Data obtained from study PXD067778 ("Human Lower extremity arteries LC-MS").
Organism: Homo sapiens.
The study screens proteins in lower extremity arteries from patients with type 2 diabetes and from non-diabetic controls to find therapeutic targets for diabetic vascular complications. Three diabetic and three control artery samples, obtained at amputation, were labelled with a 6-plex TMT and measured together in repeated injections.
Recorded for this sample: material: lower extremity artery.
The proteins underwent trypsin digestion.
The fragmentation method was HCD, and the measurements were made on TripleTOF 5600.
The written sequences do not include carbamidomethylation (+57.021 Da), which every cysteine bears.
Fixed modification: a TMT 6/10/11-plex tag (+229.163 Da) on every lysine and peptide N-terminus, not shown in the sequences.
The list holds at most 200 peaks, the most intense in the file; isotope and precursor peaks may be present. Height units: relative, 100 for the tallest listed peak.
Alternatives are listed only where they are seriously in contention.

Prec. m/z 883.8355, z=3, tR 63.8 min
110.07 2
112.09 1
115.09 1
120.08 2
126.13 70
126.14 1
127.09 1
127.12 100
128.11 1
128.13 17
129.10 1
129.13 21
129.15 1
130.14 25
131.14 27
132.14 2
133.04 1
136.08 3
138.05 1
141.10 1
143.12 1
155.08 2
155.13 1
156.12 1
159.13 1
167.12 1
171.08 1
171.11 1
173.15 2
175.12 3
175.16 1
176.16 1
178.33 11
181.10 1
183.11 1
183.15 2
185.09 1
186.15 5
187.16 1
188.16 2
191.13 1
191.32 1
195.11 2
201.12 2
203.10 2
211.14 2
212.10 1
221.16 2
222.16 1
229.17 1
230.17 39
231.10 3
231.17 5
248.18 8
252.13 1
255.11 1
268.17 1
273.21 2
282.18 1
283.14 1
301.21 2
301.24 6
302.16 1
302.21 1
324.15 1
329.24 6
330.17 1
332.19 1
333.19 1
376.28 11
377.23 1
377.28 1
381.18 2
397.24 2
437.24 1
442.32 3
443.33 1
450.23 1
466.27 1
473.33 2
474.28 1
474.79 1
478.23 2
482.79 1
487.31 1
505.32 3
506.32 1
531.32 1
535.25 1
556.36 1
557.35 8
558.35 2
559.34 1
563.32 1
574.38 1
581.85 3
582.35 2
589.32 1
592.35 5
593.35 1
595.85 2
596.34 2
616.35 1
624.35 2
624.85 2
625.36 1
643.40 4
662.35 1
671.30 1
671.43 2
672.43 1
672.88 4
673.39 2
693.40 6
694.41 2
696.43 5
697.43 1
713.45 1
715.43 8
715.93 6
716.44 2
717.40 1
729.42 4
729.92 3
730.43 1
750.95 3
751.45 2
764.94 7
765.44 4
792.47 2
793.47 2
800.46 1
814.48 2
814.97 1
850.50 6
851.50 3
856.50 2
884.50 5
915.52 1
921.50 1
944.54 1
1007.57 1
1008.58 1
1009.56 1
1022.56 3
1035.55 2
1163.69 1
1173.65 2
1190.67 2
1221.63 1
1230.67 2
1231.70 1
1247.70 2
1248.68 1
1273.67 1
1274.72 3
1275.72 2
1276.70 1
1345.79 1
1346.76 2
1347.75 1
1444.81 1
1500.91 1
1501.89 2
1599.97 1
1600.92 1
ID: VLDRPGPPEGPLAVTEVTSEK (confidence 0.99)
Formula: C112[13C]8H199N27[15N]2O37 | Precursor mass error: +2.1 ppm | Share of listed intensity explained: 72% | Bonds covered: 18 of 20 | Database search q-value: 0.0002 | Neutral mass: 2648.485 Da | Residues whose order the peaks leave open: P5-P7
Annotated peaks:
376.28: y1
505.32: y2
592.35: y3
693.40: y4
792.47: y5
921.50: y6
1022.56: y7
329.24: b1
442.32: b2
557.35: b3
713.45: b4
482.79: b7++
531.32: b8++
1190.67: b9
595.85: b9++
1247.70: b10
624.35: b10++
672.88: b11++
729.42: b12++
764.94: b13++
814.48: b14++
487.31: y2-H2O
696.43: b4-NH3
397.24: b5-NH3++
850.50: b6-NH3
474.28: b7-NH3++
1173.65: b9-NH3
1230.67: b10-NH3
856.50: b15-NH3++
301.24: a1
252.13: PGP internal
268.17: GPL internal
282.18: PLA internal
324.15: PPE internal
330.17: VTE internal
381.18: GPPE internal
478.23: PGPPE internal
535.25: PGPPEG internal
112.09: imm R-NH3
230.17: cleaved tag
126.13: reporter ion
127.12: reporter ion
128.13: reporter ion
129.13: reporter ion
130.14: reporter ion
131.14: reporter ion
132.14: reporter ion isotope
231.17: cleaved tag isotope
377.28: y1 isotope
443.33: b2 isotope
506.32: y2 isotope
593.35: y3 isotope
624.85: b10++ isotope
625.36: b10++ 2nd isotope
673.39: b11++ isotope
694.41: y4 isotope
697.43: b4-NH3 isotope
729.92: b12++ isotope
730.43: b12++ 2nd isotope
765.44: b13++ isotope
793.47: y5 isotope
814.97: b14++ isotope
851.50: b6-NH3 isotope